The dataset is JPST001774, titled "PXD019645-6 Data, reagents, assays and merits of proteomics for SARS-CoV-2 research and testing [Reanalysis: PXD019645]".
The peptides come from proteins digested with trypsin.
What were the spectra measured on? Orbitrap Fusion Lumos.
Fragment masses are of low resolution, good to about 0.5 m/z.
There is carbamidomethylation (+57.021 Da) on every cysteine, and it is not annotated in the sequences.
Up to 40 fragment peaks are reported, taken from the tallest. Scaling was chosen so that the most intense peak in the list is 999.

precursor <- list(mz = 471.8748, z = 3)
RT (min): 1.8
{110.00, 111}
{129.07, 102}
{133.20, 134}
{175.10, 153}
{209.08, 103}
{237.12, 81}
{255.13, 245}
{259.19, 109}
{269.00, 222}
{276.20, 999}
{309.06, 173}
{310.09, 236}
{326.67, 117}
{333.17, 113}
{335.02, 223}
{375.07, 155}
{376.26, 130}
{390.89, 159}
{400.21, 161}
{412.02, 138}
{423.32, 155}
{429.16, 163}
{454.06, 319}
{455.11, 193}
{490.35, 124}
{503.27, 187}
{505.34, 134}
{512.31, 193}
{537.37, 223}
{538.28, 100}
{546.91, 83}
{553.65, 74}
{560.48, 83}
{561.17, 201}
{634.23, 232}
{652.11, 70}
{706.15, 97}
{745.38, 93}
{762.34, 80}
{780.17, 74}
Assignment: DQRHDQENDTR
Estimated confidence: 0.99
Alternative assignments: none found
PTMs: none
Theoretical neutral mass: 1412.6029 Da
Mass error: -0.2 ppm
Matched intensity: 44%
Backbone bonds with an ion: 8 of 10
Observed mass: 1412.603 Da
Order not fixed by the main ion series: D1-R3
Peak labels: 110.00 is Imm-H | 175.10 is y1 | 259.19 is y2-NH3 | 276.20 is y2 | 326.67 is b5++ | 400.21 is b3 | 503.27 is b8-H2O++ | 505.34 is y4 | 512.31 is b8++ | 537.37 is b4 | 538.28 is b4 13C | 634.23 is y5 | 652.11 is b5 | 762.34 is y6 | 780.17 is b6